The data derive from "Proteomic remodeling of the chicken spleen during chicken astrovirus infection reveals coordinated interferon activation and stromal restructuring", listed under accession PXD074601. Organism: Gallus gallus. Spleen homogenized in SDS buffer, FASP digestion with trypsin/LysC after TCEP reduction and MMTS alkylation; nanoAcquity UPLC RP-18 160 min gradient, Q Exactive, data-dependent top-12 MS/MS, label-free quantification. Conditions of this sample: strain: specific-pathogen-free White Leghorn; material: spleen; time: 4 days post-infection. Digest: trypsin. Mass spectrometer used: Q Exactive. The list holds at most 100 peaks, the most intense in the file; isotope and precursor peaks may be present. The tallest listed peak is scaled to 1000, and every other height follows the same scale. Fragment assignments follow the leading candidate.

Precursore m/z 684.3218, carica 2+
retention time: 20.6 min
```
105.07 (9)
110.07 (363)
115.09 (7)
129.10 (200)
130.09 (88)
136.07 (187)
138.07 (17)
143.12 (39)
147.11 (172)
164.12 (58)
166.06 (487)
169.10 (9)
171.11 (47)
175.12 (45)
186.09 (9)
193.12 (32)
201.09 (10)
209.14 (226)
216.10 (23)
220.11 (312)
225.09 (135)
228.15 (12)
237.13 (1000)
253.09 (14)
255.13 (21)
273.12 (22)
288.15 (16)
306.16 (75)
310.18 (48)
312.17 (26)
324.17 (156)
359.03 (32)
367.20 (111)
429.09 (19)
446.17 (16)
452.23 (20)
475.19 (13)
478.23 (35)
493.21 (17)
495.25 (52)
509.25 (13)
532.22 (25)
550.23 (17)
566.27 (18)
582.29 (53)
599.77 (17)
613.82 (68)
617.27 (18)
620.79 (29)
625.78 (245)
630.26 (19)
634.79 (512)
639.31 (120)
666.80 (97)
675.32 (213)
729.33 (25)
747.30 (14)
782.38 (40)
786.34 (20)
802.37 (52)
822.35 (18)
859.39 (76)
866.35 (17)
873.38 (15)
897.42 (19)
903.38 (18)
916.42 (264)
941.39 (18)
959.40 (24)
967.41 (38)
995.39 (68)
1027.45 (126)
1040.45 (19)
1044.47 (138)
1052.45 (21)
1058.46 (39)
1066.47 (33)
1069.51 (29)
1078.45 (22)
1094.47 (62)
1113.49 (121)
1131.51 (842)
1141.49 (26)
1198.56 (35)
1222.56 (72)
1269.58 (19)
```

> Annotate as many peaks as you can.
147.11 -> y1; 310.18 -> y2; 367.20 -> y3; 495.25 -> y4; 582.29 -> y5; 639.31 -> y6; 802.37 -> y7; 859.39 -> y8; 916.42 -> y9; 1044.47 -> y10; 1131.51 -> y11; 634.79 -> y12++; 237.13 -> b2; 324.17 -> b3; 452.23 -> b4; 509.25 -> b5; 566.27 -> b6; 729.33 -> b7; 873.38 -> b9; 1058.46 -> b11; 129.10 -> y1-H2O; 130.09 -> y1-NH3; 478.23 -> y4-NH3; 1027.45 -> y10-NH3; 1113.49 -> y11-H2O; 625.78 -> y12-H2O++; 306.16 -> b3-H2O; 1040.45 -> b11-H2O; 209.14 -> a2; 675.32 -> precursor-H2O++; 186.09 -> internal QG; 216.10 -> internal SQ; 273.12 -> internal SQG; 110.07 -> imm H; 136.07 -> imm Y

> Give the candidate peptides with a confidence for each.
* VHSQGGYGSQGYK	99%

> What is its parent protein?
Phenylalanine--tRNA ligase alpha subunit (FARSA, Q5ZJQ2), residues 302 to 314; number of other genes with the same peptide: 5.